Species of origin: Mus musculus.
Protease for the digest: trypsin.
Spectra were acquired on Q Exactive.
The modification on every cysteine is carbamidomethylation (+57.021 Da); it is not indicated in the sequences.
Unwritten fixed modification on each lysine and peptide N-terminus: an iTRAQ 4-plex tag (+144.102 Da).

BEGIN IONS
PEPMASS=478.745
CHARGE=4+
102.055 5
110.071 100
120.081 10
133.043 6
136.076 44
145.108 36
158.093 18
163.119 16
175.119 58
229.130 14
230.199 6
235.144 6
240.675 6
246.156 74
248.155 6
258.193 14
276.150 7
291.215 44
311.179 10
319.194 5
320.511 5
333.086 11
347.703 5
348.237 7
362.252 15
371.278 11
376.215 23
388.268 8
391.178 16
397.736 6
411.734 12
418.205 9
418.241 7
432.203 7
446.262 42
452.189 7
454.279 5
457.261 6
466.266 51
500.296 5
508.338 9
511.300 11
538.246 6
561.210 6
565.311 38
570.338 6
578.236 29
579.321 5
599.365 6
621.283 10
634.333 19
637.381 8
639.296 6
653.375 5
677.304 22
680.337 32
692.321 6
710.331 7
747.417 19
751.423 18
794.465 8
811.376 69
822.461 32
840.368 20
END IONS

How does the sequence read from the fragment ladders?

The precursor, m/z 478.745 with charge state 4+, has neutral mass 1910.951 Da.

y fragments, read from the C-terminus, starting with one water and one proton (19.018):
y1 175.119: +156.101 = R
y2 246.156: +71.037 = A
y4 418.205: +172.049 = maybe D + G; order not shown
y5 578.236: +160.031 = C(+57.02)
y6 677.304: +99.068 = V
y7 840.368: +163.064 = Y
What is left from the last y ion to MH+: 1071.59 = an open gap

Starting from a proton (1.007), the b series reads from the N-terminus:
b1 258.193: +257.186 = L/I with the terminal +144.10
b2 371.278: +113.085 = L/I
b3 508.338: +137.060 = H
b4 637.381: +129.043 = E
b? 751.423: +114.042 = maybe N, or G + G
b? 822.461: +71.038 = A

b 822.461 plus y 840.368 differs from the neutral mass plus two protons by 250.14 = maybe H + L/I; order not shown

The steps fix LLHE(114.042 Da)A(250.14 Da)YVC(172.049 Da)AR, where a mass stands for residues that they leave open. L is written for L/I.

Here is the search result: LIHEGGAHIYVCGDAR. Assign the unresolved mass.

Gap 114.042 -> GG (114.043)
Gap 250.14 -> HI (250.143)
Gap 172.049 -> GD (172.048)
The whole peptide comes to 1910.954 Da, against 1910.951 measured.

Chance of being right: 99%
Labelled peaks:
y1: 175.12
y2: 246.16
y4: 418.21
y5: 578.24
y6: 677.30
y7: 840.37
b1: 258.19
b2: 371.28
b3: 508.34
b4: 637.38
b4^2: 319.19
b5^2: 347.70
b6: 751.42
b6^2: 376.22
b7: 822.46
b7^2: 411.73
b8^3: 320.51
y1-NH3: 158.09
y2-NH3: 229.13
y5-NH3: 561.21
a1: 230.20
a7: 794.47
internal-CGD: 333.09
imm E: 102.06
imm H: 110.07
imm C(cam): 133.04
imm Y: 136.08
whole tag: 145.11